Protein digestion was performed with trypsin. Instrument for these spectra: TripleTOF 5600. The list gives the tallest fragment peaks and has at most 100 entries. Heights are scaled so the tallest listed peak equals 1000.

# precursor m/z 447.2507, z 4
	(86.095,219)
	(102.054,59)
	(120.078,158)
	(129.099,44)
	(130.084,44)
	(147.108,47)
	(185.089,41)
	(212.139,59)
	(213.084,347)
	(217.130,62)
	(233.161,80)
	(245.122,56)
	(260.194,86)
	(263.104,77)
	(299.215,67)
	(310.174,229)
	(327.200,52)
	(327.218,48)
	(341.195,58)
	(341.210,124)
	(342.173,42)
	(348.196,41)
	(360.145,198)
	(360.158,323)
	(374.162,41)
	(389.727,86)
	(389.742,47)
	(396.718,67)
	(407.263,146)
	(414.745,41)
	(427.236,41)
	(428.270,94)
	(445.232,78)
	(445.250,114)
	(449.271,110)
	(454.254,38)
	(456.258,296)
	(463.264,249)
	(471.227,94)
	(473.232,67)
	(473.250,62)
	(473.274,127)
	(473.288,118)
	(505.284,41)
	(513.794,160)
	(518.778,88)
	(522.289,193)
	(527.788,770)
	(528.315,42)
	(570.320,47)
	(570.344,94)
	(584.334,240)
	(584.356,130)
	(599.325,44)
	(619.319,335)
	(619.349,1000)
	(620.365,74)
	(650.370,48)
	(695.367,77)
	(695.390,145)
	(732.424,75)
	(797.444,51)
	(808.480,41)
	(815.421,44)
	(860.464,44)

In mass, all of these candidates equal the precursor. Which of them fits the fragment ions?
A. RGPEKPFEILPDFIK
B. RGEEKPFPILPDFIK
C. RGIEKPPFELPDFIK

Candidate C. Ion types: b and y; matched: 8 for A, 8 for B and 14 for C.

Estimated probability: 0.99
Annotation: [(86.095, "immonium L/I"), (102.054, "immonium E"), (260.194, "y2"), (263.104, "DF internal"), (299.215, "a3"), (310.174, "y5 2+"), (327.218, "b3"), (341.210, "b6 2+"), (360.158, "PDF internal"), (389.727, "b7 2+"), (407.263, "y3"), (454.254, "b8-H2O 2+"), (456.258, "b4"), (463.264, "b8 2+"), (518.778, "b9-H2O 2+"), (522.289, "y4"), (527.788, "b9 2+"), (584.334, "b10 2+"), (584.356, "b5"), (619.349, "y5"), (732.424, "y6")]